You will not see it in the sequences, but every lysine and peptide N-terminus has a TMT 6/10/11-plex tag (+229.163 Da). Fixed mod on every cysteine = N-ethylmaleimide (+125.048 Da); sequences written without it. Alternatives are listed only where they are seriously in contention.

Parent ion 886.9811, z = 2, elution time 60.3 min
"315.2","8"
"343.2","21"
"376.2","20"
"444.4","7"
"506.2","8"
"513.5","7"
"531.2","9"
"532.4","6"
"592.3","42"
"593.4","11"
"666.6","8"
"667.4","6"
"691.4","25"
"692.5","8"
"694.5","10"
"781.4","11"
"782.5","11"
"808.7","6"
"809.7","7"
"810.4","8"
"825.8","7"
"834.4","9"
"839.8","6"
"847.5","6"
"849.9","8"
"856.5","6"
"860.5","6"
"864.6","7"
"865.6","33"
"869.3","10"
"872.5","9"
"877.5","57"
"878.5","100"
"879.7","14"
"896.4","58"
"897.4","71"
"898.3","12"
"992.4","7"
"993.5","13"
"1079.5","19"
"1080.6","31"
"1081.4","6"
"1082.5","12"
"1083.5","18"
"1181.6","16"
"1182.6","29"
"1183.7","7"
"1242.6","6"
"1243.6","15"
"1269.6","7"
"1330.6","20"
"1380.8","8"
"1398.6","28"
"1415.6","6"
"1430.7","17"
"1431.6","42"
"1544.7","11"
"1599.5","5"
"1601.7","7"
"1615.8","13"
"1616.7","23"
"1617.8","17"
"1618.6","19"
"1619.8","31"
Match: LTSYSDWVSEK [confident, 99%]
PTMs: only the fixed ones; Elemental formula: C75[13C]8H127N15[15N]2O25; Matched intensity: 34%; Bond coverage: 9 of 10; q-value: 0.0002; Protein: Dystonin (Dst, Q91ZU6); Species: Mus musculus
Fragment ions: 376.2 = y1 +K, 592.3 = y3 +SE, 691.4 = y4 +V, 877.5 = y5 +W, 992.4 = y6 +D, 1079.5 = y7 +S, 1242.6 = y8 +Y, 1430.7 = y10 +TS, 343.2 = b1 +L, 444.4 = b2 +T, 531.2 = b3 +S, 694.5 = b4 +Y, 781.4 = b5 +S, 896.4 = b6 +D, 1082.5 = b7 +W, 1181.6 = b8 +V, 860.5 = y5-NH3, 315.2 = a1, 593.4 = y3 13C, 692.5 = y4 13C

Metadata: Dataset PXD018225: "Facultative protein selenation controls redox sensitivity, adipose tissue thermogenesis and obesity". Taxon: Mus musculus. Peptides were produced with trypsin as the protease. Acquisition details: instrument LTQ Orbitrap Velos, fragmentation CID. Fragment m/z values are accurate only to about 0.5.